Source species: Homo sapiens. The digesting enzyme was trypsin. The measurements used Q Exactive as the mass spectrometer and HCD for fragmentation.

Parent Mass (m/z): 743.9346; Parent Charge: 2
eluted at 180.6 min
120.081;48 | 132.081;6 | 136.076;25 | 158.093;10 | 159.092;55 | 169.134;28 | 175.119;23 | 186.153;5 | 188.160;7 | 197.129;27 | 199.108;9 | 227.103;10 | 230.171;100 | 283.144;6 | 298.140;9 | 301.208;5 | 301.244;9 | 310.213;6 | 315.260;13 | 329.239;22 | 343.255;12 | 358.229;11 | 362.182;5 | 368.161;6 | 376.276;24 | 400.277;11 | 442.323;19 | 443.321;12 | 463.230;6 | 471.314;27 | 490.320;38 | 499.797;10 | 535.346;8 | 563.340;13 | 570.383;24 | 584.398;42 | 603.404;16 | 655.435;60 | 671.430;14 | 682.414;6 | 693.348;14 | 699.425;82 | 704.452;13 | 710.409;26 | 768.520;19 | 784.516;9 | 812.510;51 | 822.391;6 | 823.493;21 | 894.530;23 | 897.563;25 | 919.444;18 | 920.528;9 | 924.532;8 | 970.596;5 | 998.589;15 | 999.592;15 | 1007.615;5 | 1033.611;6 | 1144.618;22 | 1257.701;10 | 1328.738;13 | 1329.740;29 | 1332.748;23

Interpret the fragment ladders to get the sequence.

Given a precursor m/z of 743.9346 and a charge of 2+, the neutral mass equals 1485.855 Da.

y series from the C-terminal end, starting value H2O + H+ (19.018):
y1 175.119: +156.101 = R
y 924.532: +749.413 = a stretch of undetermined residues
y 1144.618: +220.086 = a gap consistent with G + Y
How far from the last y ion to MH+? 342.24 = L/I with the terminal +229.16

b-ion series, N-terminus onward, starting at 1.007 (a proton):
b1 343.255: +342.248 = L/I with the terminal +229.16
b2 400.277: +57.022 = G
b3 563.340: +163.063 = Y
b4 710.409: +147.069 = F
b5 823.493: +113.084 = L/I
b6 894.530: +71.037 = A
b7 1007.615: +113.085 = L/I

Between the cleavages of b 1007.615 and y 175.119, by the precursor mass: 305.14 = a stretch of undetermined residues

These steps get as far as (tmt)-LGYFLAL<gap 305.14>R, leaving the gaps open. Mass does not tell L from I, so L stands for either.

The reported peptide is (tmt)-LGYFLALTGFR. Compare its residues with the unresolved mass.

TGF weighs 305.138, for the gap of 305.14.
The whole peptide comes to 1485.855 Da, against 1485.855 measured.

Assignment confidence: very high
Interpreted peaks: 120.08 -> F immonium, 136.08 -> Y immonium, 158.09 -> y1-17, 175.12 -> y1, 230.17 -> whole tag, 315.26 -> a1, 343.26 -> b1, 362.18 -> y3-17, 368.16 -> int(GYF), 400.28 -> b2, 463.23 -> y4-17, 535.35 -> a3, 563.34 -> b3, 682.41 -> a4, 710.41 -> b4, 823.49 -> b5, 894.53 -> b6, 924.53 -> y8, 1007.62 -> b7, 1144.62 -> y10